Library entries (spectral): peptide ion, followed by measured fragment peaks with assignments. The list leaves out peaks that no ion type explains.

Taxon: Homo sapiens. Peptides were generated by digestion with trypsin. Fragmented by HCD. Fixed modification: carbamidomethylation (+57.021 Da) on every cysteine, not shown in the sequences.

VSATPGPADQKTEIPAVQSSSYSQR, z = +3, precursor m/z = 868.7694
1. 101.071 ... 7 (immonium Q)
2. 102.056 ... 6 (immonium E)
3. 127.087 ... 9 (internal PG-CO)
4. 136.076 ... 26 (immonium Y)
5. 145.097 ... 6 (internal AT-CO)
6. 155.081 ... 18 (internal PG)
7. 159.113 ... 15 (a2)
8. 169.097 ... 81 (b2-H2O)
9. 173.092 ... 9 (internal AT)
10. 175.119 ... 35 (y1)
11. 187.108 ... 25 (b2)
12. 216.098 ... 15 (internal QS)
13. 228.134 ... 15 (internal VQ)
14. 240.134 ... 63 (b3-H2O)
15. 242.114 ... 7 (internal SAT-H2O)
16. 258.144 ... 8 (b3)
17. 260.124 ... 9 (internal SAT)
18. 268.165 ... 19 (internal PAV)
19. 303.178 ... 7 (y2)
20. 323.171 ... 18 (internal PGPA)
21. 341.182 ... 16 (b4-H2O)
22. 359.193 ... 8 (b4)
23. 438.200 ... 32 (internal PGPAD)
24. 553.271 ... 6 (y4)
25. 605.291 ... 16 (y11²⁺)
26. 640.304 ... 9 (y5)
27. 727.341 ... 33 (y6)
28. 814.368 ... 61 (y7)
29. 924.428 ... 17 (b10)
30. 942.426 ... 64 (y8)
31. 1037.518 ... 26 (y19-H2O²⁺)
32. 1041.497 ... 28 (y9)
33. 1112.526 ... 6 (y10)
34. 1123.551 ... 18 (y21²⁺)
35. 1124.044 ... 35 (y21²⁺ 13C)
36. 1209.587 ... 100 (y11)
37. 1322.672 ... 7 (y12)
Probability correct: 99%